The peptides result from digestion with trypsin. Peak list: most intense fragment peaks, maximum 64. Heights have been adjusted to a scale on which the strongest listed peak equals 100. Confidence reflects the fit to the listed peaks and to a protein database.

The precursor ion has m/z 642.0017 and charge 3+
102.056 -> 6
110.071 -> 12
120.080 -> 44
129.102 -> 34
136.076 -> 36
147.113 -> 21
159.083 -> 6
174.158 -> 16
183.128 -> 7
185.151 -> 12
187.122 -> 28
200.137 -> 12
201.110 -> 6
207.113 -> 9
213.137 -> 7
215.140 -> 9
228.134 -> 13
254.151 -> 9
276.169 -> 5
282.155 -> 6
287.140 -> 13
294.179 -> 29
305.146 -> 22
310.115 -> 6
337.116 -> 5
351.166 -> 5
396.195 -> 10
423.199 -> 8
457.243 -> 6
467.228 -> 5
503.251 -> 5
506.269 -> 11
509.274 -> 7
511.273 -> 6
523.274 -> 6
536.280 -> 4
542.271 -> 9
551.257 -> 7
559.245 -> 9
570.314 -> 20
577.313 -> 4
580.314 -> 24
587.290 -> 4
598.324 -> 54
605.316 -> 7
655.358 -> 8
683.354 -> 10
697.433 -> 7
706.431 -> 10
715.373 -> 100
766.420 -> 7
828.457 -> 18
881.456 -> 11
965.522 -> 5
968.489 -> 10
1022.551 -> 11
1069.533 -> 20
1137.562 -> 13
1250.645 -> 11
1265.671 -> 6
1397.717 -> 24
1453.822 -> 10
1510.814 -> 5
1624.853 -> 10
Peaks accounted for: y6 715.373; imm. F 120.080; y12 1397.717; y7 828.457; y10 1137.562; imm. H 110.071; y9 1022.551; y11 1250.645; y14 1624.853; LDGH internal 423.199; b11^2+ 605.316; b5-H2O 509.274; a1 102.056; DGH internal 310.115; y8 965.522; y13 1510.814; y9-NH3^2+ 503.251
First choice: EGINIFLDGHIPSENLR - 0.99
Molecular formula: C85H134N24O27
Theoretical neutral mass: 1922.9850 Da
Matched intensity: 33%